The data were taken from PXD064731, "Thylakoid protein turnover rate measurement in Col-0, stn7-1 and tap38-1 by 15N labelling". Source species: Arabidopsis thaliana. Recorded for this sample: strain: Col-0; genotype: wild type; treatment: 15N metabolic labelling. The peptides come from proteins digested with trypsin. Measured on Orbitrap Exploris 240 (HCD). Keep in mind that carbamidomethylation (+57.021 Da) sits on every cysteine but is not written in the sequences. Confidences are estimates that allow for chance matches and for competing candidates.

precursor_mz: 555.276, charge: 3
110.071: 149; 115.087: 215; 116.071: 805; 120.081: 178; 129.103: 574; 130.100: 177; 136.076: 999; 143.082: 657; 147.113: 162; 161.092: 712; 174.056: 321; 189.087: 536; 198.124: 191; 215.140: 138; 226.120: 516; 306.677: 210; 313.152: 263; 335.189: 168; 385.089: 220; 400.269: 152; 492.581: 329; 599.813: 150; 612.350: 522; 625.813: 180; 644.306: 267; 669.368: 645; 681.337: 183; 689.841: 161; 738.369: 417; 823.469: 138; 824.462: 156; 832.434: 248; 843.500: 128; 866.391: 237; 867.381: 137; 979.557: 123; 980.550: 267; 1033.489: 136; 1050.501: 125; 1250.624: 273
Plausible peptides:
1. STPQSIW(+31.99)YGPDRPK (0.90)
PTMs: dioxidation on W7
Molecular formula: C74H110N20O24
Calculated mass: 1662.8002 Da
Share of listed intensity explained: 63%
Backbone bonds with an ion: 9 of 13
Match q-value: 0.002
Order not shown by the fragments: S1-T2, S5-I6, P10-D11, R12-P13
Peaks accounted for: y(1)-H2O+ at 129.103, immonium Y at 136.076, y(1)+ at 147.113, a(2)+ at 161.092, b(2)+ at 189.087, int. PQ-CO at 198.124, int. PQ at 226.120, y(5)++ at 306.677, int. PQS at 313.152, y(6)++ at 335.189, y(3)+ at 400.269, y(12)+++ at 492.581, y(5)+ at 612.350, y(10)++ at 625.813, int. PQSIW(+31.99) at 644.306, y(6)+ at 669.368, y(11)++ at 689.841, y(12)++ at 738.369, y(7)+ at 832.434, y(8)+ at 1050.501, y(10)+ at 1250.624